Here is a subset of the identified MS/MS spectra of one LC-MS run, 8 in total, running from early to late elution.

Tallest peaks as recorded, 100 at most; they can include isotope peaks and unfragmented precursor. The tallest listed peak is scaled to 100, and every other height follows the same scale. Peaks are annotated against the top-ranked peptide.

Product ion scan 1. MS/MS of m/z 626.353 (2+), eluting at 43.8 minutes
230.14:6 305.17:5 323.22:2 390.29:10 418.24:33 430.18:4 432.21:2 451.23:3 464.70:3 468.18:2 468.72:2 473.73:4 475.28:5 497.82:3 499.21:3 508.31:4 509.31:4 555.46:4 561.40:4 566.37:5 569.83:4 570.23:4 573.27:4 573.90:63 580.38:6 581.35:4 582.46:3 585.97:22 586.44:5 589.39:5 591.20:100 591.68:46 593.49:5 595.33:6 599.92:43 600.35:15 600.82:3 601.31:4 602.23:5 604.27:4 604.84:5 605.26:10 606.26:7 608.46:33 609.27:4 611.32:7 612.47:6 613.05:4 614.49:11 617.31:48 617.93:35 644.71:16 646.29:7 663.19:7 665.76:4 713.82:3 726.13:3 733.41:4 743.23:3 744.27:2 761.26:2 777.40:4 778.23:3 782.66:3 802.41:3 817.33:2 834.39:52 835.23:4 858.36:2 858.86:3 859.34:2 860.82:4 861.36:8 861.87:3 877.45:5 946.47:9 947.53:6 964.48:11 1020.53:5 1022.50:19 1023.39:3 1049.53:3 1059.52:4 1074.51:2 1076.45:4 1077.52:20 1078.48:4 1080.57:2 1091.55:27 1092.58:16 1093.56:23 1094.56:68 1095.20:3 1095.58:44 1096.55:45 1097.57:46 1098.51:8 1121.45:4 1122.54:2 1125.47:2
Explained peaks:
- 432.21: y_4+
- 777.40: y_8+
- 834.39: y_9+ +G
- 418.24: b_1+ +(+304.21)-I
- 475.28: b_2+ +G
- 733.41: b_5+ +NGS
- 877.45: b_7+ +SG
- 964.48: b_8+ +S
- 1077.52: b_9+ +I
- 817.33: y_9-NH3+
- 802.41: b_6-H2O+
- 859.34: b_7-H2O+
- 946.47: b_8-H2O+
- 1059.52: b_9-H2O+
- 390.29: a_1+
- 561.40: a_3+
- 617.31: precursor-H2O++
- 778.23: y_8+ M+1
- 835.23: y_9+ M+1
- 1078.48: b_9+ M+1
Interpretation: (+304.21)-IGNGSSGSIR
Est. probability: 99%
Also possible: none found
Mods: a TMTpro tag on the N-terminus; Backbone bonds with an ion: 7 of 9; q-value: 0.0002; Organism: Streptomyces formicae; Precursor neutral mass: 1250.691 Da; Residues whose order the peaks leave open: N3-S5

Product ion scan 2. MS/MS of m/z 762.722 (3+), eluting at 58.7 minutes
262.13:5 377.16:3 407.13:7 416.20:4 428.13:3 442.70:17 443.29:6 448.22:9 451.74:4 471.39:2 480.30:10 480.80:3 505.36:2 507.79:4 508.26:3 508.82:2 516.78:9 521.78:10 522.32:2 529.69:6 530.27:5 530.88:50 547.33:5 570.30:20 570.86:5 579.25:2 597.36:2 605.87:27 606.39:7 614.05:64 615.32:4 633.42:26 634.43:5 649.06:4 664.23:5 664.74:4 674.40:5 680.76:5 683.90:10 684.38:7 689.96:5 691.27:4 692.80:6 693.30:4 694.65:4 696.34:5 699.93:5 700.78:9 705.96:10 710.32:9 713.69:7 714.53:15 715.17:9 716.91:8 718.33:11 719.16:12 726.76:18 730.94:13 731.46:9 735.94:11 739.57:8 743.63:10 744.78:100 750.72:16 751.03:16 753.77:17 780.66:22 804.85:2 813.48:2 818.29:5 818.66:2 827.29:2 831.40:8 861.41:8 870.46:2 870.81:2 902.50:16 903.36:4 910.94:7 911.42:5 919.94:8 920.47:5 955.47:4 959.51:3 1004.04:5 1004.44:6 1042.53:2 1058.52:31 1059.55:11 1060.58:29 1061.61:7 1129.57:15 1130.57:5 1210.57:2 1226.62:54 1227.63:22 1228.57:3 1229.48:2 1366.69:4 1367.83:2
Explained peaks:
- 262.13: y_2+ +SR
- 377.16: y_3+ +D
- 448.22: y_4+ +A
- 547.33: y_5+ +V
- 731.46: y_7+ +AL
- 1058.52: y_10+ +PDD
- 1129.57: y_11+ +A
- 1226.62: y_12+ +P
- 614.05: y_12++
- 505.36: b_2+ +(+304.21)-AE
- 633.42: b_3+ +Q
- 831.40: b_5+ +PT
- 902.50: b_6+ +A
- 959.51: b_7+ +G
- 480.30: b_7++
- 1060.58: b_8+ +T
- 530.88: b_8++
- 919.94: b_16++
- 1366.69: y_14-H2O+
- 683.90: y_14-H2O++
- 813.48: b_5-H2O+
- 1042.53: b_8-H2O+
- 605.87: b_10-H2O++
- 634.43: b_3+ M+1
- 903.36: b_6+ M+1
- 1059.55: y_10+ M+1
- 1061.61: b_8+ M+1
- 1130.57: y_11+ M+1
- 1227.63: y_12+ M+1
- 1367.83: y_14-H2O+ M+1
Interpretation: (+304.21)-AEQPTAGTPAPDDALVADSR
Est. probability: 99%
Also possible: none found
Mods: a TMTpro tag on the N-terminus; Backbone bonds with an ion: 13 of 19; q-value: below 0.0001; Organism: Streptomyces formicae; Precursor neutral mass: 2285.144 Da; Residues whose order the peaks leave open: A1-E2, P4-T5, P11-D13, A14-L15, S19-R20

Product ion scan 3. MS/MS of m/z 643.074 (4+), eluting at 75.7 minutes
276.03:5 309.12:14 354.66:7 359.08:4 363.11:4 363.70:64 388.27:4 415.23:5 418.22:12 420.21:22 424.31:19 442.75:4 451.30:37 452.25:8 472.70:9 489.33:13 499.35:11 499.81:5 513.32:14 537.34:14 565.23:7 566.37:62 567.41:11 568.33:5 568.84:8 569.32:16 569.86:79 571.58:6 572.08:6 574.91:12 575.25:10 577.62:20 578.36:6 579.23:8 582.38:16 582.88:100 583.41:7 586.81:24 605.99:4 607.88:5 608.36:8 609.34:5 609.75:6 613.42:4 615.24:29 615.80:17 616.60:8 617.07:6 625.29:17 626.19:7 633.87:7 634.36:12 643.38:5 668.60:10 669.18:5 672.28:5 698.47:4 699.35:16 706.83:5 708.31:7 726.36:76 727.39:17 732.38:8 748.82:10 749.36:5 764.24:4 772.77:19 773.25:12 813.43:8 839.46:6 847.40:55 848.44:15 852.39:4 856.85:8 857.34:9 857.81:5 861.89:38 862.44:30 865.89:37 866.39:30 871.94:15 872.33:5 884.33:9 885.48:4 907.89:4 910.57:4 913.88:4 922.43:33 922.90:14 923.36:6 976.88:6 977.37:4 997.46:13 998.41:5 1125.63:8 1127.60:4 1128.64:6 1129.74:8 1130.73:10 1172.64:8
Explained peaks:
- 451.30: y_1+ +K(+304.21)
- 566.37: y_2+ +D
- 726.36: y_3+ +C(+57.02)
- 363.70: y_3++
- 839.46: y_4+ +I
- 420.21: y_4++
- 513.32: y_5++ +W
- 748.82: y_9++
- 813.43: y_10++ +E
- 861.89: y_11++ +P
- 976.88: y_13++ +DD
- 418.22: b_1+ +(+304.21)-L
- 489.33: b_2+ +A
- 732.38: b_4+ +QD
- 847.40: b_5+ +D
- 1172.64: b_8+ +PEV
- 586.81: b_8++
- 772.77: b_11++ +NEE
- 865.89: b_12++ +W
- 922.43: b_13++ +I
- 699.35: y_8++ or b_10-H2O++
- 452.25: y_1+ M+1
- 567.41: y_2+ M+1
- 727.39: y_3+ M+1
- 848.44: b_5+ M+1
Interpretation: (+304.21)-LAQDDPEVNEEWIC(+57.02)DK(+304.21)
Est. probability: 99%
Also possible: none found
Mods: a TMTpro tag on the N-terminus, carbamidomethylation on C14 and a TMTpro tag on K16; Backbone bonds with an ion: 13 of 15; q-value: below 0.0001; Organism: Streptomyces formicae; Precursor neutral mass: 2568.267 Da; Residues whose order the peaks leave open: N9-E11

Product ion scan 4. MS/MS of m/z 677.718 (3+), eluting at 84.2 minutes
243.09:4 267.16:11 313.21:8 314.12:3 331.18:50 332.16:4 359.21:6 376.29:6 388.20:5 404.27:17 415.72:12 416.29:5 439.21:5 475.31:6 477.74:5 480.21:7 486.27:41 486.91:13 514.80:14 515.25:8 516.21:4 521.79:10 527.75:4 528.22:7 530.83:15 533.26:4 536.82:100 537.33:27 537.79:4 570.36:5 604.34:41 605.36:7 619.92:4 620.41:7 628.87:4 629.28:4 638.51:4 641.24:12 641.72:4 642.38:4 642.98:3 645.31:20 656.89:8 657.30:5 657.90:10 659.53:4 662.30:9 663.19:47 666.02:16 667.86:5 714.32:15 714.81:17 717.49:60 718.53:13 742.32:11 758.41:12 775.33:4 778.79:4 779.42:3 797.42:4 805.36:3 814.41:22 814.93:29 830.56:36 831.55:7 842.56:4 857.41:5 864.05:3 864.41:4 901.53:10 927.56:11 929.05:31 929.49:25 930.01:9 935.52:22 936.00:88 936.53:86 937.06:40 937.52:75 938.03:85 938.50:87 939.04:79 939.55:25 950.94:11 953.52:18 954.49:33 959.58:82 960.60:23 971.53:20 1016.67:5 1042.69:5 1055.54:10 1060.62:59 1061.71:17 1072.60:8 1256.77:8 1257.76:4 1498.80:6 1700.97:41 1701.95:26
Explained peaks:
- 331.18: y_2+ +RR
- 533.26: y_4+ +SD
- 267.16: y_4++
- 662.30: y_5+ +E
- 775.33: y_6+ +I
- 388.20: y_6++
- 971.53: y_8+ +PV
- 486.27: y_8++
- 1072.60: y_9+ +T
- 536.82: y_9++
- 657.90: y_11++ +LE
- 714.81: y_12++ +L
- 814.93: y_14++ +AE
- 404.27: b_1+ +(+304.21)-V
- 475.31: b_2+ +A
- 604.34: b_3+ +E
- 717.49: b_4+ +L
- 830.56: b_5+ +L
- 959.58: b_6+ +E
- 1060.62: b_7+ +T
- 530.83: b_7++
- 1256.77: b_9+ +PV
- 628.87: b_9++
- 1498.80: b_11+ +IE
- 1700.97: b_13+ +SD
- 929.05: b_14++ +R
- 313.21: y_2-H2O+
- 515.25: y_4-H2O+
- 645.31: y_5-NH3+
- 758.41: y_6-NH3+
- 857.41: y_7-NH3+
- 953.52: y_8-H2O+
- 1055.54: y_9-NH3+
- 527.75: y_9-H2O++
- 1042.69: b_7-H2O+
- 521.79: b_7-H2O++
- 570.36: b_8-H2O++
- 619.92: b_9-H2O++
- 376.29: a_1+
- 605.36: b_3+ M+1
- 718.53: b_4+ M+1
- 831.55: b_5+ M+1
- 960.60: b_6+ M+1
- 1061.71: b_7+ M+1
- 1257.76: b_9+ M+1
- 1701.95: b_13+ M+1
Interpretation: (+304.21)-VAELLETPVIESDRR
Est. probability: 99%
Also possible: none found
Mods: a TMTpro tag on the N-terminus; Backbone bonds with an ion: 12 of 14; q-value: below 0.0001; Organism: Streptomyces formicae; Precursor neutral mass: 2030.132 Da; Residues whose order the peaks leave open: P8-V9, S12-D13

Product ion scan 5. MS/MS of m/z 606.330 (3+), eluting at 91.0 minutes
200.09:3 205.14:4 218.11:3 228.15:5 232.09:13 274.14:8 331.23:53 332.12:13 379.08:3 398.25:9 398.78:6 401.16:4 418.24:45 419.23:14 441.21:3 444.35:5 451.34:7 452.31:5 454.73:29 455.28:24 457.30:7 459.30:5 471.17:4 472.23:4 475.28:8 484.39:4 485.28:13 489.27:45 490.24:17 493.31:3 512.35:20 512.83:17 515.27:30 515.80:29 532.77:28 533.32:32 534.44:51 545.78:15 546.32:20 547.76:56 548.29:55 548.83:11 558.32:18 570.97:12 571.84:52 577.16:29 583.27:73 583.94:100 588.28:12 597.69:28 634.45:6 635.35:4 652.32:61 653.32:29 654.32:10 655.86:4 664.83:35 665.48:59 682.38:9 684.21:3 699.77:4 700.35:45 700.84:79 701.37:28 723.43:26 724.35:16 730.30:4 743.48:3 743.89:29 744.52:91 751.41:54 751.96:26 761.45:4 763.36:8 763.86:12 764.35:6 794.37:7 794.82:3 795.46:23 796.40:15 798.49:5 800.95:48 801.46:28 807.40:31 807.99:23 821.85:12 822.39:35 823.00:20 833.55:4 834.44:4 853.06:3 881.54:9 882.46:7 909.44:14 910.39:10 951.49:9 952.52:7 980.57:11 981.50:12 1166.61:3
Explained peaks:
- 274.14: y_2+ +VR
- 331.23: y_3+ +G
- 418.24: y_4+ +S
- 489.27: y_5+ +A
- 652.32: y_6+ +Y
- 723.43: y_7+ +A
- 794.37: y_8+ +A
- 909.44: y_9+ +D
- 455.28: y_9++
- 682.38: b_3+ +(+304.21)-TFE
- 795.46: b_4+ +L
- 547.76: b_7++ +LDA
- 583.27: b_8++ +A
- 664.83: b_9++ +Y
- 700.84: b_10++ +A
- 743.89: b_11++ +S
- 822.39: b_13++ +GV
- 471.17: y_5-H2O+
- 655.86: b_9-H2O++
- 763.36: b_12-H2O++
- 419.23: y_4+ M+1
- 490.24: y_5+ M+1
- 653.32: y_6+ M+1
- 724.35: y_7+ M+1
- 796.40: b_4+ M+1
- 910.39: y_9+ M+1
Interpretation: (+304.21)-TFELLDAAYASGVR
Est. probability: 90%
Also possible: none found
Mods: a TMTpro tag on the N-terminus; Backbone bonds with an ion: 11 of 13; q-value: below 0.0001; Organism: Streptomyces formicae; Precursor neutral mass: 1815.968 Da; Residues whose order the peaks leave open: T1-E3

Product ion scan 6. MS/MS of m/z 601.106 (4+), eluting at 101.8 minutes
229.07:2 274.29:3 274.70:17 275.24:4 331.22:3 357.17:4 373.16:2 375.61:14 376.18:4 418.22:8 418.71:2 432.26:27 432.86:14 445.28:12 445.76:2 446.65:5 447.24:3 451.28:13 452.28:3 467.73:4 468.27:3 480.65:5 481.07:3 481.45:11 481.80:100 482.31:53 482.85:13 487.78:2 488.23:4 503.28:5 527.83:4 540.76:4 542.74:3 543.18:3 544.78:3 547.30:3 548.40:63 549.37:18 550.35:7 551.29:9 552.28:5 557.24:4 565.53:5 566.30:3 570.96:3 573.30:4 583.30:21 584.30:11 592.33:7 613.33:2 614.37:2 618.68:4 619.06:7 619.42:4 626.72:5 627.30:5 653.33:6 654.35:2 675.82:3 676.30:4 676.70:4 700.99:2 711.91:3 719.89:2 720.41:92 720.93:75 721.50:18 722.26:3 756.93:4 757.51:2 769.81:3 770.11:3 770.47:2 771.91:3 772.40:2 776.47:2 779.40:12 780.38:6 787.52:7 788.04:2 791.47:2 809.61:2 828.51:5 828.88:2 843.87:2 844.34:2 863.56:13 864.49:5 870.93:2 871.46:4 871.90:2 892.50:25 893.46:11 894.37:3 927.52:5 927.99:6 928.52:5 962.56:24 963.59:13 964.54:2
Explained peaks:
- 451.28: y_1+ +K(+304.21)
- 548.40: y_2+ +P
- 274.70: y_2++
- 776.47: y_4+ +DL
- 445.28: y_5++ +L
- 720.41: y_11++
- 376.18: b_1+ +(+304.21)-A
- 653.33: b_4+ +GYG
- 863.56: b_6+ +PL
- 432.26: b_6++
- 962.56: b_7+ +V
- 481.80: b_7++
- 452.28: y_1+ M+1
- 549.37: y_2+ M+1
- 654.35: b_4+ M+1
- 864.49: b_6+ M+1
- 963.59: b_7+ M+1
Interpretation: (+304.21)-AGYGPLVPDPAGLLDLPK(+304.21)
Est. probability: 99%
Also possible: none found
Mods: a TMTpro tag on the N-terminus and a TMTpro tag on K18; Backbone bonds with an ion: 8 of 17; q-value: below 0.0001; Organism: Streptomyces formicae; Precursor neutral mass: 2400.395 Da; Residues whose order the peaks leave open: G2-G4, P5-L6, P8-L13, D15-L16

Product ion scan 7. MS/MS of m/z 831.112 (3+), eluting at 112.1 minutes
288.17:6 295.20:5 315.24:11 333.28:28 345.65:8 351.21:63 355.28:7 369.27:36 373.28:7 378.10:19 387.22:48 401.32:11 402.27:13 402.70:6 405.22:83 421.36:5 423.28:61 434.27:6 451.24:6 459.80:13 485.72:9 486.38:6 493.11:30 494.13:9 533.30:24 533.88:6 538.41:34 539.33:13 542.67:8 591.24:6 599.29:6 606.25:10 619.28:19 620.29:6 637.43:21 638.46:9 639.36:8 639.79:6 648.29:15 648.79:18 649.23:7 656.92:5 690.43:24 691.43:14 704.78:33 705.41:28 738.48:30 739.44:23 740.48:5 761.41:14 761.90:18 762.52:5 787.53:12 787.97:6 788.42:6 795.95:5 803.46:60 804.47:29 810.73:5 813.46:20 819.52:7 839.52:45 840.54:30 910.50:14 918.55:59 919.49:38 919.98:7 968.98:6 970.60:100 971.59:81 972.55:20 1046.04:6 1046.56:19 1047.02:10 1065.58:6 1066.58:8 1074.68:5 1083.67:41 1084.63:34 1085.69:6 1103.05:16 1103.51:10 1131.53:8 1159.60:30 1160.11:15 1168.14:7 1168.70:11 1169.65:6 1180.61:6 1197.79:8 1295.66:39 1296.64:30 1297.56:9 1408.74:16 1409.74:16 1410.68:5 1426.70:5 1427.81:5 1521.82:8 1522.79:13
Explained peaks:
- 288.17: y_2+ +LR
- 401.32: y_3+ +L
- 538.41: y_4+ +H
- 637.43: y_5+ +V
- 738.48: y_6+ +T
- 839.52: y_7+ +T
- 970.60: y_8+ +M
- 485.72: y_8++
- 1083.67: y_9+ +I
- 1426.70: y_12+ +DDL
- 787.53: y_13++ +F
- 434.27: b_1+ +(+304.21)-E
- 619.28: b_3+ +AN
- 690.43: b_4+ +A
- 803.46: b_5+ +L
- 402.27: b_5++
- 918.55: b_6+ +D
- 459.80: b_6++
- 1065.58: b_7+ +F
- 1180.61: b_8+ +D
- 1295.66: b_9+ +D
- 648.79: b_9++
- 1408.74: b_10+ +L
- 704.78: b_10++
- 1521.82: b_11+ +I
- 761.41: b_11++
- 1046.04: b_16++
- 1103.05: b_17++ +L
- 1159.60: b_18++ +L
- 1409.74: y_12-NH3+
- 533.30: b_7++ or y_9-H2O++
- 539.33: y_4+ M+1
- 620.29: b_3+ M+1
- 638.46: y_5+ M+1
- 691.43: b_4+ M+1
- 804.47: b_5+ M+1
- 840.54: y_7+ M+1
- 919.49: b_6+ M+1
- 1084.63: y_9+ M+1
- 1296.64: b_9+ M+1
- 1410.68: y_12-NH3+ M+1
- 1427.81: y_12+ M+1
Interpretation: (+304.21)-EANALDFDDLIMTTVHLLR
Est. probability: 99%
Also possible: none found
Mods: a TMTpro tag on the N-terminus; Backbone bonds with an ion: 17 of 18; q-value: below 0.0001; Organism: Streptomyces formicae; Precursor neutral mass: 2490.314 Da; Residues whose order the peaks leave open: A2-N3

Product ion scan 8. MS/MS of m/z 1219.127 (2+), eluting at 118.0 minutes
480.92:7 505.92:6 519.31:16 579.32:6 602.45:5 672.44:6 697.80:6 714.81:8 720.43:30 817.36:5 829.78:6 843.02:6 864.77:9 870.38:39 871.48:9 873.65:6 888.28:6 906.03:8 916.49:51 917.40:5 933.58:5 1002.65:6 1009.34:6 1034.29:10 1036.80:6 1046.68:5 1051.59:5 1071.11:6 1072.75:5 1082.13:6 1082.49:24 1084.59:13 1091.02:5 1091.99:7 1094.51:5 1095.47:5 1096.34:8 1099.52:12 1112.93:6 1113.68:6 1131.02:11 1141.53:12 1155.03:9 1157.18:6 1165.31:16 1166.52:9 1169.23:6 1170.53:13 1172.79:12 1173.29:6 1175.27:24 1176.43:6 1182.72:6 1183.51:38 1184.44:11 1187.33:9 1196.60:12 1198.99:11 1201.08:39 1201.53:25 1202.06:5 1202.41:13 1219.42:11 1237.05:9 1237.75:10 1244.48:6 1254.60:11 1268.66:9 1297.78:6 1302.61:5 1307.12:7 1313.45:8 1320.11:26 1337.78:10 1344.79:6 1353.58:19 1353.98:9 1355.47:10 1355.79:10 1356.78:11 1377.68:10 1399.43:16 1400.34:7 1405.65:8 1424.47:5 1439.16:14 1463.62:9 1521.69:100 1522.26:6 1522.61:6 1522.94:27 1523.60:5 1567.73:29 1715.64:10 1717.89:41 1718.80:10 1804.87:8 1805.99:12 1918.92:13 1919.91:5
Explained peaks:
- 870.38: y_7+
- 1082.49: y_9+ +PD
- 1183.51: y_10+ +T
- 1353.58: y_12+ +GI
- 1521.69: y_14+ +PA
- 1717.89: y_16+ +PV
- 1804.87: y_17+ +S
- 1918.92: y_18+ +N
- 519.31: b_2+ +(+304.21)-VD
- 720.43: b_4+ +NS
- 817.36: b_5+ +P
- 916.49: b_6+ +V
- 1084.59: b_8+ +PA
- 1141.53: b_9+ +G
- 1254.60: b_10+ +I
- 1355.79: b_11+ +T
- 1567.73: b_13+ +PD
- 1237.75: b_10-NH3+
- 1337.78: b_11-H2O+
- 1113.68: a_9+
- 871.48: y_7+ M+1
- 917.40: b_6+ M+1
- 1184.44: y_10+ M+1
- 1718.80: y_16+ M+1
- 1805.99: y_17+ M+1
- 1919.91: y_18+ M+1
Interpretation: (+304.21)-VDNSPVPAGITPDFYAGWAR
Est. probability: 99%
Also possible: none found
Mods: a TMTpro tag on the N-terminus; Backbone bonds with an ion: 10 of 19; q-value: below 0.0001; Organism: Streptomyces formicae; Precursor neutral mass: 2436.239 Da; Residues whose order the peaks leave open: V1-D2, P7-A8, P12-D13, F14-R20

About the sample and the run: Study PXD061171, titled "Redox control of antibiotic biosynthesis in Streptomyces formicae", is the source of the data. Sample species: Streptomyces formicae. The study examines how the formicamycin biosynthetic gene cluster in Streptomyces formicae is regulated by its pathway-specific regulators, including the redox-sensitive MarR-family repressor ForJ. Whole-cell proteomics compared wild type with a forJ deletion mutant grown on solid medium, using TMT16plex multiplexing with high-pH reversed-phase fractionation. Sample details: material: whole-cell biomass; medium: SFM agar; time: 5 days growth. The enzyme used for digestion was trypsin. Mass spectrometer: Orbitrap Eclipse. Fragmentation method: CID. MS2 resolution: low (0.5 m/z tolerance).